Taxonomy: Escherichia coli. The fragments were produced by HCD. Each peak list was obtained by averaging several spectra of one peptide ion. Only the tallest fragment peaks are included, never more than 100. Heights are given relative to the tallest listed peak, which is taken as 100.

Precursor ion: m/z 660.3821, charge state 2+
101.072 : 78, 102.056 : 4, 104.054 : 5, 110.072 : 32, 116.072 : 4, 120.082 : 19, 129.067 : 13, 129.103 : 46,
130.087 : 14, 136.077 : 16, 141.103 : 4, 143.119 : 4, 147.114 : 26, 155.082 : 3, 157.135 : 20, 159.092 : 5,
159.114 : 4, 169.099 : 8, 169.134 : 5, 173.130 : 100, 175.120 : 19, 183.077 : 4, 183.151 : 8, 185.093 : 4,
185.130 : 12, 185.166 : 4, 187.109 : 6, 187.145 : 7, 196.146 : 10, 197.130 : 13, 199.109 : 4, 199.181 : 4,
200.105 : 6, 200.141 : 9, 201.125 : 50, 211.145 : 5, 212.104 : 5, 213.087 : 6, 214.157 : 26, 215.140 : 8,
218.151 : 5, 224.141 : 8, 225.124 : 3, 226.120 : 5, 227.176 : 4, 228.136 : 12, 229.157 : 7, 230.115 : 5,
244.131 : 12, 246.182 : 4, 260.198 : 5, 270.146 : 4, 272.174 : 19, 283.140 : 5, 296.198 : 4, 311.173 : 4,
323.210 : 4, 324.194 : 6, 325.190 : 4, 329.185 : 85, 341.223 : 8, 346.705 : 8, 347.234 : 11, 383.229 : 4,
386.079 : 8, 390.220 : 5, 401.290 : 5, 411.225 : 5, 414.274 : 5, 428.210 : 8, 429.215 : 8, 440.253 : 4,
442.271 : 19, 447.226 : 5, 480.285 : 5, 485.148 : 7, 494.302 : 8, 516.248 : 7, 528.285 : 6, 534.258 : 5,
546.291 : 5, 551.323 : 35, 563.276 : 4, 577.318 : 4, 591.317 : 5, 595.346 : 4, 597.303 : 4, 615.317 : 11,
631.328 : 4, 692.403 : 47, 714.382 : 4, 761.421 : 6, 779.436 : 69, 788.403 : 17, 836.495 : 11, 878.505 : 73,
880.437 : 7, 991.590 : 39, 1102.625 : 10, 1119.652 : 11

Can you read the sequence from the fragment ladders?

From precursor m/z 660.3821 and charge 2+, the neutral mass comes to 1318.750 Da.

y ladder as read from the C-terminus, with water plus a proton (19.018) as the base:
y1 147.114: +128.096 = K
y2 246.182: +99.068 = V
y3 347.234: +101.052 = T
y4 494.302: +147.068 = F
y5 595.346: +101.044 = T
y6 692.403: +97.057 = P
y7 779.436: +87.033 = S
y8 878.505: +99.069 = V
y9 991.590: +113.085 = L/I
y10 1119.652: +128.062 = Q
Remainder from the last y ion to MH+: 200.10 = maybe L/I + S, or T + V; order not shown

We read the b series from the N-terminus, starting from a proton (1.007):
b2 201.125: +200.118 = maybe L/I + S, or T + V; order not shown
b3 329.185: +128.060 = Q
b4 442.271: +113.086 = L/I

What the steps support is <200.118>QLVSPTFTVK; they leave the rest open. Mass does not tell L from I, so L stands for either.

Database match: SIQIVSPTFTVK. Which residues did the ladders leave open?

Gap 200.118 -> SI (200.116)
The whole peptide comes to 1318.750 Da, against 1318.750 measured.

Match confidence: firm
Peak annotations:
immonium Q: 101.072
immonium F: 120.082
y1-H2O: 129.103
y1-NH3: 130.087
y1: 147.114
int(VS-CO): 159.114
int(VS-H2O): 169.099
a2: 173.130
int(SP): 185.093
int(VS): 187.109
int(PT): 199.109
b2: 201.125
y2-NH3: 229.157
y2: 246.182
b3-H2O: 311.173
b3: 329.185
int(QIV): 341.223
y6++: 346.705
y3: 347.234
y7++: 390.220
a4: 414.274
b4: 442.271
int(PTFT): 447.226
y4: 494.302
int(PTFTV): 546.291
y10-H2O++: 551.323
y5: 595.346
y6: 692.403
y7-H2O: 761.421
y7: 779.436
y8: 878.505
y9: 991.590
y10-NH3: 1102.625
y10: 1119.652